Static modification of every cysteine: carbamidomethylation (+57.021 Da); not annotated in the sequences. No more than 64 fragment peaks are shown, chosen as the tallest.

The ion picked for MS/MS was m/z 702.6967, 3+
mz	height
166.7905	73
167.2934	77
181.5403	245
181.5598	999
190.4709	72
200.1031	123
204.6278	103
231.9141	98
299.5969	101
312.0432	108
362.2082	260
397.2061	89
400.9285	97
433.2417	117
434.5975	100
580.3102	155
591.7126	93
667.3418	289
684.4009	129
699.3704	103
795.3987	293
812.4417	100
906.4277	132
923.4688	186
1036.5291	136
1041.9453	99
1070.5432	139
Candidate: AQASEVLLEELQQSFSQAK (0.99)
Monoisotopic mass: 2105.0641 Da | Precursor mass error: +2.0 ppm | Matched intensity: 39% | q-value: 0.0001 | Protein: Rab GTPase-binding effector protein 1 (Rabep1, O35551) | Location: 603-621 | Protein's organism: Mus musculus | Order not fixed by the main ion series: A1-Q2, A3-L7, S16-K19
Peaks accounted for: b2 at 200.1031; y4 at 433.2417; y5 at 580.3102; y6 at 667.3418; b7 at 699.3704; y7 at 795.3987; b8 at 812.4417; y8-17 at 906.4277; y8 at 923.4688; y9 at 1036.5291; b10 at 1070.5432

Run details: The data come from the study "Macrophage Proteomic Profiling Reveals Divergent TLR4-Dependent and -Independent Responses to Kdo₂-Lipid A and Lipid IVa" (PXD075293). The sample material stems from Mus musculus. Digest: trypsin. The measurements used LTQ Orbitrap Elite as the mass spectrometer and HCD for fragmentation.